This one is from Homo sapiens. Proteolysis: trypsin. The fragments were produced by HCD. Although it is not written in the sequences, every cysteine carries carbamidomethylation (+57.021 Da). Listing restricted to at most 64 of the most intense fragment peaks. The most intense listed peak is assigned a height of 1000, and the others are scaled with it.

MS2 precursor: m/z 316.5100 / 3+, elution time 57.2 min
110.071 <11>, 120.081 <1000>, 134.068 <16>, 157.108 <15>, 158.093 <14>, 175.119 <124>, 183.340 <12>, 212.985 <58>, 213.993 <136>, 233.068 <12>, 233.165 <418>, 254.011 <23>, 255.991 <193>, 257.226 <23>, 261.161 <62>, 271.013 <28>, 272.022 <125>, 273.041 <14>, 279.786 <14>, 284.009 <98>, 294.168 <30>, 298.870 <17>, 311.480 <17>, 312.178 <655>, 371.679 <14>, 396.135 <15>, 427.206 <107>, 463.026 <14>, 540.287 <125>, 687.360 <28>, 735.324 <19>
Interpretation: FLFLDHR
Est. probability: 90%
Alternatives: none
PTMs: none
Elemental formula: C46H66N12O10
Precursor neutral mass: 946.508 Da
Assigned peaks: 175.119 [y1]; 312.178 [y2]; 427.206 [y3]; 540.287 [y4]; 687.360 [y5]; 261.161 [b2]; 157.108 [y1-H2O]; 158.093 [y1-NH3]; 294.168 [y2-H2O]; 233.165 [a2]; 110.071 [imm(H)]; 120.081 [imm(F)]